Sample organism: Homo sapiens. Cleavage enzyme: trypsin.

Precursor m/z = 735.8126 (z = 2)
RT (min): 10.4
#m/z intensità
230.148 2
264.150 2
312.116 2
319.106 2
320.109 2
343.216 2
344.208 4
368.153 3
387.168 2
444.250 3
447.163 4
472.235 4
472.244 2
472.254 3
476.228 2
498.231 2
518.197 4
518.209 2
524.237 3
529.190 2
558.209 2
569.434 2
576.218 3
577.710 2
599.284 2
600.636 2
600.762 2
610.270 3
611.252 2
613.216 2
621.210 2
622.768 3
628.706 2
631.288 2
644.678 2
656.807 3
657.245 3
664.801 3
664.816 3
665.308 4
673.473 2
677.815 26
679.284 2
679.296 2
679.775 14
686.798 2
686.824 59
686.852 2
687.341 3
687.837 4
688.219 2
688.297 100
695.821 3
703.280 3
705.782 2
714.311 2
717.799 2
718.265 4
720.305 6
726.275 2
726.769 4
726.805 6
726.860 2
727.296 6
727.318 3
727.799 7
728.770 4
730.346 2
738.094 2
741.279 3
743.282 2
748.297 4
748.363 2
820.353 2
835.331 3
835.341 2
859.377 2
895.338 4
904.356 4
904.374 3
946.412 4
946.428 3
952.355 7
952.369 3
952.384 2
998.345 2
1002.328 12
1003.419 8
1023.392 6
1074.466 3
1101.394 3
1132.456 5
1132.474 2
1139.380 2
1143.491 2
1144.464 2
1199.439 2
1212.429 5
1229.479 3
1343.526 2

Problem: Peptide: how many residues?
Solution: A total of 12 residues.

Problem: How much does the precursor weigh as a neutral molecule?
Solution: 1469.611 Da, calculated as (m/z − 1.00728) × 2.

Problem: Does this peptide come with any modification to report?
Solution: Yes - phosphorylation on S3.

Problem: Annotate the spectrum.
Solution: b2 (230.148), y4 (472.254), y11-H3PO4^2+ (622.768), prec-H3PO4^2+ (686.824), prec-H2O^2+ (726.805), prec-NH3^2+ (727.296), prec-NH3^2+ iso1 (727.799), y6 (730.346), b6 (741.279), y7 (859.377), y8 (946.412), y9 (1074.466), y10-H3PO4 (1143.491), b10 (1199.439)

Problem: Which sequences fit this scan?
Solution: KTS[Phospho]QSEEEEAPR
Conf.: 95%

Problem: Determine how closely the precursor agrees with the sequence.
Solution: The mass error is +4.8 ppm, as the calculated m/z is 735.8090.

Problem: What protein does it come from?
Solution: [F-actin]-monooxygenase MICAL3 (MICAL3, Q7RTP6), residues 683 to 694.

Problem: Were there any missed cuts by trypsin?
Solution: Missed sites: 1, after K1.

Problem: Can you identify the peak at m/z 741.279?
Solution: m/z 741.279 is assigned as b6, that is, the first 6 residues (KTSQSE), charge 1+.